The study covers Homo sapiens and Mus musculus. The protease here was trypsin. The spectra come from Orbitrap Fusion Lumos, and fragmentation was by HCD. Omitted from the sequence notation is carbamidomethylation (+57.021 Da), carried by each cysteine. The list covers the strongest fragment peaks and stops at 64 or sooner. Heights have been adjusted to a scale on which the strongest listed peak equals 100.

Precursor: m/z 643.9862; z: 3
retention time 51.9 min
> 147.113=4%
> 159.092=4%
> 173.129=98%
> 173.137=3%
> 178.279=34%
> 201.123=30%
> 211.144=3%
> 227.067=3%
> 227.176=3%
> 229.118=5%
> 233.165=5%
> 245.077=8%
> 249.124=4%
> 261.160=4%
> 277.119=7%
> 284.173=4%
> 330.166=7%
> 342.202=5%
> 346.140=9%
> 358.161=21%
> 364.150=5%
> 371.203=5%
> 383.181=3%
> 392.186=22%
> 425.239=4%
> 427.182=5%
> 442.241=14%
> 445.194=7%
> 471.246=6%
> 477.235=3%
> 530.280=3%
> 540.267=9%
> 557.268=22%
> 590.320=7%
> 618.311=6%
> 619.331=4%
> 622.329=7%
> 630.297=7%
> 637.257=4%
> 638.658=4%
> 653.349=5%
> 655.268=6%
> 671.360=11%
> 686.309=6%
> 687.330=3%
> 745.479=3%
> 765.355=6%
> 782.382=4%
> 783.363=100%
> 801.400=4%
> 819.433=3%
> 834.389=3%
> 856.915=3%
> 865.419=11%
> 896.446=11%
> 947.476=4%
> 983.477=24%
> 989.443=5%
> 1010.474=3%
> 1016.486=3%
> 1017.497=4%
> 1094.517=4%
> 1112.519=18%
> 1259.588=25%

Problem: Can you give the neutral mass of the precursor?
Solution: (m/z − 1.00728) × 3 = 1928.937 Da.

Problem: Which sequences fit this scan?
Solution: {"SLEDLIFESLPEN[+0.9840]ASHK": "99%"}

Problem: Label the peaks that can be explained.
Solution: 147.113 [y1], 173.129 [a2], 201.123 [b2], 211.144 [LP internal], 227.067 [ED-H2O internal], 227.176 [LI internal], 229.118 [DL internal], 233.165 [IF-CO internal], 245.077 [ED internal], 249.124 [FE-CO internal], 261.160 [IF internal], 277.119 [FE internal], 284.173 [y2], 330.166 [b3], 342.202 [DLI internal], 346.140 [FES-H2O internal], 358.161 [LED internal], 364.150 [FES internal], 371.203 [y3], 383.181 [y7-H2O^2+], 392.186 [y7^2+], 427.182 [b4-H2O], 442.241 [y4], 445.194 [b4], 471.246 [LEDL internal], 477.235 [IFES internal], 540.267 [b5-H2O], 557.268 [y5], 630.297 [y11^2+], 637.257 [PEN[+0.9840]ASH internal], 653.349 [b6-H2O], 671.360 [b6], 686.309 [y6], 765.355 [y7-H2O], 783.363 [y7], 865.419 [y15^2+], 896.446 [y8], 947.476 [b8], 983.477 [y9], 1016.486 [b9-H2O], 1017.497 [b9-H2O 13C], 1094.517 [y10-H2O], 1112.519 [y10], 1259.588 [y11]

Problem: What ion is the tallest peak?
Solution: m/z 783.363 is labelled y7, which refers to the last 7 residues (PENASHK), charge 1+.

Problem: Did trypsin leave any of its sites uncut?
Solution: Zero missed sites.